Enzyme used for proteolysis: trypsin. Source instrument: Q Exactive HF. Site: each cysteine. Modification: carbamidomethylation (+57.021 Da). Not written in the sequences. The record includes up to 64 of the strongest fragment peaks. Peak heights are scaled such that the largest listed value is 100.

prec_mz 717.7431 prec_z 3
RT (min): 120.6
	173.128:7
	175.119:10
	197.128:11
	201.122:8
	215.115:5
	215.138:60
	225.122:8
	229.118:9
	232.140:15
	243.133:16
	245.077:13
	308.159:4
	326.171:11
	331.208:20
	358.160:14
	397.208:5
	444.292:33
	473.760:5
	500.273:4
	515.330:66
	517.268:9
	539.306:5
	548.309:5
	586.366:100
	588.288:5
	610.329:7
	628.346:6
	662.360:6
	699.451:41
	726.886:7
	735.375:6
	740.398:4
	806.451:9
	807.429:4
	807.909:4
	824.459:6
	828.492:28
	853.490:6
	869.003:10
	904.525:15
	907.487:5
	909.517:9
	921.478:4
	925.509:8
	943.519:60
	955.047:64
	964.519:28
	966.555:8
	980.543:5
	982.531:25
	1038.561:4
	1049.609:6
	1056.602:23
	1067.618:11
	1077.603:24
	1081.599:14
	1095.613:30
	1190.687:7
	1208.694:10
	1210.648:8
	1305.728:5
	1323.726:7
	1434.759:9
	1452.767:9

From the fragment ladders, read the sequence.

Precursor m/z 717.7431, charge 3+, neutral mass 2150.207 Da.

y series from the C-terminal end, starting value H2O + H+ (19.018):
y1 175.119: +156.101 = R
y2 232.140: +57.021 = G
y3 331.208: +99.068 = V
y4 444.292: +113.084 = L/I
y5 515.330: +71.038 = A
y6 586.366: +71.036 = A
y7 699.451: +113.085 = L/I
y8 828.492: +129.041 = E
y9 943.519: +115.027 = D
y10 1056.602: +113.083 = L/I
Intact peptide (MH+) less the final y ion: 1094.61 = residues not identified by this step

The b ladder begins at 1.007 (a proton) and is read from the N-terminus:
b2 243.133: +242.126 = a gap that fits E + L/I, or K + N (order open)
b(n) 628.346: +385.213 = residues not identified by this step
b(n) 824.459: +196.113 = a gap that fits P + V (order open)
b(n) 925.509: +101.050 = T
b(n) 982.531: +57.022 = G
b(n) 1095.613: +113.082 = L/I
b(n) 1208.694: +113.081 = L/I
b(n) 1323.726: +115.032 = D
b(n) 1452.767: +129.041 = E

That gives (242.126 Da)(385.213 Da)(196.113 Da)TGLLDELAALVGR; these steps do not settle the rest. Read L as L or I.

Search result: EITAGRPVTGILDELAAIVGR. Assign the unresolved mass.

Gap 242.126 -> EI (242.127)
Gap 385.213 -> TAGR (385.207)
Gap 196.113 -> PV (196.121)
Calculated mass 2150.206 Da; observed 2150.207 Da.

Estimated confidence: 0.99
Peak annotations:
- internal VT-CO, 173.128
- y1, 175.119
- internal PV, 197.128
- internal VT, 201.122
- y2-NH3, 215.115
- a2, 215.138
- b2-H2O, 225.122
- internal LD, 229.118
- y2, 232.140
- b2, 243.133
- internal DE, 245.077
- b3-H2O, 326.171
- y3, 331.208
- internal LDE, 358.160
- b4-H2O, 397.208
- y4, 444.292
- y5, 515.330
- b11-H2O++, 539.306
- b11++, 548.309
- y6, 586.366
- b6-H2O, 610.329
- b6, 628.346
- b13++, 662.360
- y7, 699.451
- b14++, 726.886
- b8-H2O, 806.451
- b8-NH3, 807.429
- b8, 824.459
- y8, 828.492
- y17++, 869.003
- y18++, 904.525
- b9, 925.509
- y9, 943.519
- y19++, 955.047
- b10-H2O, 964.519
- b20-NH3++, 980.543
- b10, 982.531
- y10, 1056.602
- a11, 1067.618
- b11-H2O, 1077.603
- b11, 1095.613
- b12-H2O, 1190.687
- b12, 1208.694
- b13, 1323.726
- b14-H2O, 1434.759
- b14, 1452.767